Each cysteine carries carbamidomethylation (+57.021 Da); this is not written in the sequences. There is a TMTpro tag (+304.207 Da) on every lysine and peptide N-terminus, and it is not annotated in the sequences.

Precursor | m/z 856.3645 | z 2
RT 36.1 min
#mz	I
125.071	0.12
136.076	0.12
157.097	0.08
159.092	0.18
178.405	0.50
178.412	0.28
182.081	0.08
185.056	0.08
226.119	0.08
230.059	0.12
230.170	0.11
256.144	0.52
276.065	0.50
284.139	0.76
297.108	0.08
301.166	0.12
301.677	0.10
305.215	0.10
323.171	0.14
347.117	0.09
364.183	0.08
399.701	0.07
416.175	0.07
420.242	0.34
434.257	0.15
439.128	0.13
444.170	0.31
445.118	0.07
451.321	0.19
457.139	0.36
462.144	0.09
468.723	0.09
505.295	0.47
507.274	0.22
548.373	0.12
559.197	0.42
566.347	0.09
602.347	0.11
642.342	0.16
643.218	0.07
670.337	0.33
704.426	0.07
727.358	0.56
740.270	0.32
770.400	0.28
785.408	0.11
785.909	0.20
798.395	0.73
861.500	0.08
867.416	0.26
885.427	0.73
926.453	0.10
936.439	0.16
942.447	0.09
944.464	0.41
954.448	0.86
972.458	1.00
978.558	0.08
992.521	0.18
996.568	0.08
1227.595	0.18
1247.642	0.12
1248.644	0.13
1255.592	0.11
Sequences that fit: {"DSYGASSPWCDY": "99%"}
Modifications: only the fixed ones
Chemical formula: C69[13C]7H103N15[15N]2O26S
Cleavages seen: 11 of 11
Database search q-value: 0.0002
Species: Homo sapiens
Observed mass: 1710.714 Da
Annotated peaks:
m/z 972.458: b7
m/z 954.448: b7-H2O
m/z 284.139: internal PW
m/z 885.427: b6
m/z 798.395: b5
m/z 727.358: b4
m/z 256.144: internal PW-CO
m/z 276.065: internal CD
m/z 559.197: internal PWCD
m/z 944.464: a7
m/z 457.139: y3
m/z 420.242: b1
m/z 670.337: b3
m/z 740.270: y5
m/z 444.170: internal PWC
m/z 770.400: a5
m/z 867.416: b6-H2O
m/z 507.274: b2
m/z 159.092: immonium W
m/z 1227.595: a9
m/z 642.342: a3
m/z 439.128: y3-H2O
m/z 136.076: immonium Y
m/z 1255.592: b9
m/z 305.215: intact tag
m/z 462.144: internal WCD
m/z 347.117: internal WC
m/z 297.108: y2
m/z 182.081: y1
m/z 643.218: y4

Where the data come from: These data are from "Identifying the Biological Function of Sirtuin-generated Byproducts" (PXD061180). The sample was taken from Homo sapiens. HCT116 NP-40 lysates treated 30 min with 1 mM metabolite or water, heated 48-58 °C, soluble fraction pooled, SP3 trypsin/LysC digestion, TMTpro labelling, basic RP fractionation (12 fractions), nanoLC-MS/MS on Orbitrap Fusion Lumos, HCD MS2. Protease: trypsin. Spectra from Orbitrap Fusion Lumos, fragmentation method HCD.